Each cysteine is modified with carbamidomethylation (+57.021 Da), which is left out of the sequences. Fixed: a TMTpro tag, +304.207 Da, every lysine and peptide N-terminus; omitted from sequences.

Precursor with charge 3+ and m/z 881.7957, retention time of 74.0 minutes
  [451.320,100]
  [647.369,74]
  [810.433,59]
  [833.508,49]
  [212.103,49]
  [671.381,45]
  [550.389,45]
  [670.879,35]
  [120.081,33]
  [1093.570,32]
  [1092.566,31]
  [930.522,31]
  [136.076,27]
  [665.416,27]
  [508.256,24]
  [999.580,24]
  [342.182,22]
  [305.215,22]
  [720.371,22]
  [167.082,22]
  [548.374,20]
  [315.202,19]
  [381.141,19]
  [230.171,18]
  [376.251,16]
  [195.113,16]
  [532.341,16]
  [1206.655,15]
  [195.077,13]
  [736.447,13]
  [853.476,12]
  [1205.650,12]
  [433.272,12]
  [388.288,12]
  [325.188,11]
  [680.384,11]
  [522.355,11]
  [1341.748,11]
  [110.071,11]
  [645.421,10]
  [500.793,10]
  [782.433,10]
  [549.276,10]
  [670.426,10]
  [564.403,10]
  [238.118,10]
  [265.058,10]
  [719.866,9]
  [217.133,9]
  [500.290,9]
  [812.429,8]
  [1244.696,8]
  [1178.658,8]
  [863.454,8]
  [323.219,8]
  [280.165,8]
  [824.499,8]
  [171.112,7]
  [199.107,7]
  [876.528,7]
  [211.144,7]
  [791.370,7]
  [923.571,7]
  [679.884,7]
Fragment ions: 120.081: F immonium, 136.076: Y immonium, 195.113: int. PP, 211.144: int. LP, 212.103: int. PN, 265.058: int. PS(+79.97), 305.215: tag ion, 325.188: int. PNL, 342.182: int. PPF, 376.251: b1, 433.272: b2, 451.320: y1, 500.290: y7-H3PO4 2+, 500.793: y7-H3PO4 2+ iso1, 532.341: b3, 549.276: y7 2+, 550.389: y2, 647.369: b4, 665.416: y3, 670.879: y10-H3PO4 2+, 671.381: y10-H3PO4 2+ iso1, 719.866: y10 2+, 736.447: y4, 782.433: a5, 810.433: b5, 833.508: y5, 863.454: b6-H2O, 999.580: y7-H3PO4, 1092.566: b8, 1093.570: b8 iso1, 1205.650: b9, 1206.655: b9 iso1
Candidates, best first:
* AGVDYAPNLPPFPS(+79.97)PADVK [0.99]
Formula: C107[13C]14H186N23[15N]4O36P; Precursor error: +0.4 ppm; Explained intensity: 69%; Cleavages seen: 13 of 18; Protein: Tensin-3 (TNS3, Q68CZ2); Position in protein: 798-816; Measured neutral mass: 2642.365 Da; Stretches of unproven order: A6-N8, P10-F12, P13-S14

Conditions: The sample was obtained from Homo sapiens. Sample details: strain: HEC-50B; material: cells; time: 12 days culture; extract: phosphopeptides (Fe-NTA enrichment); mixed conditions: wild type and MAPK14 knockout, 2D monolayer and 3D spheroid; fraction: 3. Proteolysis was carried out with trypsin. Instrument: Orbitrap Exploris 480, HCD.